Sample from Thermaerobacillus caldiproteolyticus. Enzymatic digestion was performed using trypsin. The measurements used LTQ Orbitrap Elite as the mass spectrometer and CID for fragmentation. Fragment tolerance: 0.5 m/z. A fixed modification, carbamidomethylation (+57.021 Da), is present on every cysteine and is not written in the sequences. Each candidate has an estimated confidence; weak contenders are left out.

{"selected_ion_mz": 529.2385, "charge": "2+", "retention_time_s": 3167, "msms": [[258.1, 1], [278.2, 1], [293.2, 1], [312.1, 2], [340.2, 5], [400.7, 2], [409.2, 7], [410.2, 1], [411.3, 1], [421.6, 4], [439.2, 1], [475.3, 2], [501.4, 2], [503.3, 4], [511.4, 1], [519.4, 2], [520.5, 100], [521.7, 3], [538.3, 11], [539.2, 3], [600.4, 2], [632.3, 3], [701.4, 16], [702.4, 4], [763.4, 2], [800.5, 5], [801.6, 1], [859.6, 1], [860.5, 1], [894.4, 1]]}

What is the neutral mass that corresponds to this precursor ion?
The neutral mass is 1056.462 Da, from (m/z − 1.00728) × 2.

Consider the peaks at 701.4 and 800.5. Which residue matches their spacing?
It works out to 99.1, which fits valine (V) (residue mass 99.1).

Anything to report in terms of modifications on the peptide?
None.

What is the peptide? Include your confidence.
* QEVYEMMK (prob. 99%)

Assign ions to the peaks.
409.2	y3
538.3	y4
701.4	y5
800.5	y6
400.7	y6^2
340.2	b3-NH3
503.3	b4-NH3
632.3	b5-NH3
520.5	precursor-H2O^2
410.2	y3 isotope
539.2	y4 isotope
702.4	y5 isotope
801.6	y6 isotope

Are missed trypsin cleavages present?
None.

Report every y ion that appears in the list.
y3, y4, y5 and y6.